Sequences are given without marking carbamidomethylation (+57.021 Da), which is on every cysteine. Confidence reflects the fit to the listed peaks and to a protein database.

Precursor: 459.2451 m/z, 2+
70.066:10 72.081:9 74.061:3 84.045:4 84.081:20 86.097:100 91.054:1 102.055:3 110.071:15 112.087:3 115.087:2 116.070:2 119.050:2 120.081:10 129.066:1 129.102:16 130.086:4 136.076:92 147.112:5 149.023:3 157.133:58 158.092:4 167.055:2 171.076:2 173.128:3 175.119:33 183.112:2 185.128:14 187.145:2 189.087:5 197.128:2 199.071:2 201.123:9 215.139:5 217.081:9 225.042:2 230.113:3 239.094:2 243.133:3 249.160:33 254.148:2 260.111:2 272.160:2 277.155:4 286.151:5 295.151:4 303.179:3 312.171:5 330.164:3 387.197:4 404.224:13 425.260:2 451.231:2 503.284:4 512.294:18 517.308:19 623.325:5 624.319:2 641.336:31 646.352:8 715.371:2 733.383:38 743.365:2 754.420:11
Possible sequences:
- YLESLHR, 0.99
Chemical formula: C41H64N12O12; Precursor error: -1.1 ppm; Explained intensity: 59%; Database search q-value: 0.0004; Order not fixed by the main ion series: L5-H6
Peak annotations: imm L/I (86.097), imm Y (136.076), y1 (175.119), a2 (249.160), y5 (641.336), y4 (512.294), imm H (110.071), y6 (754.420), internal SL (201.123), internal ES (217.081), internal ES-28 (189.087), internal LE-28 (215.139), y5-18 (623.325), y2-17 (295.151), y1-17 (158.092), b2 (277.155), imm E-18 (84.045), internal SL-28 (173.128), imm E (102.055), imm R-17 (112.087), internal LE (243.133), internal LES (330.164), y3 (425.260), b6 (743.365), internal ES-18 (199.071), internal SL-18 (183.112), a6 (715.371)
Probable second peptide in the scan: ALSEITQR/2 at m/z 459.26, with b2 (185.128), b3 (272.160), y2 (303.179), y3 (404.224), y4 (517.308), y5 (646.352), y6 (733.383)

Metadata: This one is from Schistosoma mansoni. The protein sample was treated with trypsin for digestion.